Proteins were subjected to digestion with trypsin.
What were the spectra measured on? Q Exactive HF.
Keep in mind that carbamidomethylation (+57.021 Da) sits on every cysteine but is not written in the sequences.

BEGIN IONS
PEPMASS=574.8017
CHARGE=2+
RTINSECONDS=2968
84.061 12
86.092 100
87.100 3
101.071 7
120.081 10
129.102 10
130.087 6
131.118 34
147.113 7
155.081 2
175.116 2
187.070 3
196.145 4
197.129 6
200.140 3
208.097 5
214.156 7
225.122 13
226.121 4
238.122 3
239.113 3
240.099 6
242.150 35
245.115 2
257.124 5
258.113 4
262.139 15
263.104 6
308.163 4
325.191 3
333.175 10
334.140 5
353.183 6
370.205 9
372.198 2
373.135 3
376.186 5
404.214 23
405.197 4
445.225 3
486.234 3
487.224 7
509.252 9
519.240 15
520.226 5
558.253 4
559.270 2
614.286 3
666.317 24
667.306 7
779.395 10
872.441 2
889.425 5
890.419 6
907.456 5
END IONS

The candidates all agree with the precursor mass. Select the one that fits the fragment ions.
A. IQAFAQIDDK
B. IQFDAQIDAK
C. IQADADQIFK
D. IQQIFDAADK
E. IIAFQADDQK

D, which is IQQIFDAADK.

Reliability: 99%
Peak identities: 101.071 is imm(Q), 120.081 is imm(F), 129.102 is y1-18, 130.087 is y1-17, 147.113 is y1, 187.070 is internal DA, 214.156 is a2, 225.122 is b2-17, 242.150 is b2, 245.115 is y2-17, 257.124 is internal QQ, 262.139 is y2, 263.104 is internal FD, 333.175 is y3, 334.140 is internal FDA, 353.183 is b3-17, 370.205 is b3, 373.135 is internal DAAD, 376.186 is internal IFD, 404.214 is y4, 445.225 is y8-18(2+), 509.252 is y9-18(2+), 519.240 is y5, 666.317 is y6, 779.395 is y7, 889.425 is y8-18, 890.419 is y8-17, 907.456 is y8